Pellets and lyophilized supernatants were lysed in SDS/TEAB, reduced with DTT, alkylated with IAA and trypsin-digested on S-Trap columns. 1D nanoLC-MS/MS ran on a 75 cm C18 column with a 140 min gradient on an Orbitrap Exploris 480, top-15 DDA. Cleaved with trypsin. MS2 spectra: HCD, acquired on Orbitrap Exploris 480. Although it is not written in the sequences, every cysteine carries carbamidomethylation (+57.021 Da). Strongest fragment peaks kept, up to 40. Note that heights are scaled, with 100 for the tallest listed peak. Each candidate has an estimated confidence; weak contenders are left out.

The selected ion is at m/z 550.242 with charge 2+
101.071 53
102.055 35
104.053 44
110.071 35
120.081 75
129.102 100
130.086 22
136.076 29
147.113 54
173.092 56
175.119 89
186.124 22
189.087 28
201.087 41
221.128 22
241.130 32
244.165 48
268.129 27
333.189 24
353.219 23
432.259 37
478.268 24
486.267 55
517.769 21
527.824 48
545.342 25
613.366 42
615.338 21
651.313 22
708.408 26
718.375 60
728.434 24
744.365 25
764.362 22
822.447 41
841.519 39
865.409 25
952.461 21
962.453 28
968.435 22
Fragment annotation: y1 = 175.119 | y5 = 651.313 | y8 = 968.435 | imm(E) = 102.055 | imm(M) = 104.053
Call: MSTEDIM(ox)TR
Chance of being right: 0.45
Runners-up: M(ox)STEDIMTR [0.40]
The fragments leave the site open.
Observed mass: 1098.469 Da